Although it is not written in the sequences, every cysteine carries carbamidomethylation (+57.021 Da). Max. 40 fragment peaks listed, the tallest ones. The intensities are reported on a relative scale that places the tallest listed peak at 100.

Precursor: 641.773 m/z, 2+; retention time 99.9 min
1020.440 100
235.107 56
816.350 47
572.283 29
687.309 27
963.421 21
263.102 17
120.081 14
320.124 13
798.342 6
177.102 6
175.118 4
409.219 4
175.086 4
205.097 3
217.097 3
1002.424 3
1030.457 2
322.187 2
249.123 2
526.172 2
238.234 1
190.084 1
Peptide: DFGFEDYSFR (0.99)
Modifications: none | Formula: C60H75N13O19 | Explained intensity: 96% | Backbone bonds with an ion: 8 of 9 | From protein: Threonine--tRNA ligase (thrS, P67584) | Location: 412-421 | Taxon: Staphylococcus aureus | Precursor neutral mass: 1281.531 Da | Residues whose order the peaks leave open: D1-F2
Interpreted peaks:
  1020.44 y8
  235.11 a2
  816.35 y6
  572.28 y4
  687.31 y5
  963.42 y7
  263.10 b2
  120.08 Imm-F
  320.12 b3
  798.34 y6-H2O
  177.10 FG-CO internal
  175.12 y1
  409.22 y3
  205.10 FG internal
  1002.42 y8-H2O
  322.19 y2

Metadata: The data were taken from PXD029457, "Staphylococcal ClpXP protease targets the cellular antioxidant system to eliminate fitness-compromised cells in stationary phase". The specimen is from Staphylococcus aureus. 100 µg protein reduced (DTT), alkylated (iodoacetamide), trypsin digested, C18 cleaned; 500 ng on 50 cm PepMap C18 nanoLC, 155 min gradient; Orbitrap Fusion Lumos DDA, HCD, MS1 120k, MS2 30k. The protease here was trypsin. Analysis was carried out on Orbitrap Fusion Lumos.